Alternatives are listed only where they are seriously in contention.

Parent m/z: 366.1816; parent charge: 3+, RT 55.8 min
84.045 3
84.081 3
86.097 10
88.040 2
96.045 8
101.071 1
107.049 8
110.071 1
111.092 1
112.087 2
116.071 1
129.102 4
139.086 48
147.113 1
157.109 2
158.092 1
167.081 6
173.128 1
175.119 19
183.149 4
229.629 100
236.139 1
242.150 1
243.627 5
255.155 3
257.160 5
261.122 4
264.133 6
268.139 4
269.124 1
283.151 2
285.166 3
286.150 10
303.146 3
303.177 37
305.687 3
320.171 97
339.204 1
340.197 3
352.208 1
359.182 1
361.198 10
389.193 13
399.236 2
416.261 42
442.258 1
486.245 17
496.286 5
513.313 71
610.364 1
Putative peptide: RYS(ph)PPIQR
ID confidence: 99%
Next best: none found
Modifications: phosphorylation on S3
Molecular formula: C45H74N15O15P
Calculated mass: 1095.5226 Da
Error: +0.3 ppm
Matched intensity: 59%
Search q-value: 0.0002
Interpreted peaks:
| m/z | ion |
|---|---|
| 84.045 | Imm-Q-NH3 |
| 86.097 | Imm-L/I |
| 101.071 | Imm-Q |
| 112.087 | Imm-R-NH3 |
| 157.109 | y1-H2O |
| 158.092 | y1-NH3 |
| 175.119 | y1 |
| 242.150 | int. IQ |
| 243.627 | b4-H3PO4++ |
| 257.160 | y4++ |
| 285.166 | y2-H2O |
| 286.150 | y2-NH3 |
| 303.146 | b2-NH3 |
| 303.177 | y2 |
| 305.687 | y5++ |
| 320.171 | b2 |
| 339.204 | int. PIQ |
| 340.197 | y6-H3PO4++ |
| 399.236 | y3-NH3 |
| 416.261 | y3 |
| 486.245 | b4-H3PO4 |
| 496.286 | y4-NH3 |
| 513.313 | y4 |
| 610.364 | y5 |

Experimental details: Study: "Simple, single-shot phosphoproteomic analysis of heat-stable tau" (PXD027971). Species in the dataset: Macaca mulatta and Rattus norvegicus. Digestion protease: trypsin. Instrument for these spectra: Q Exactive.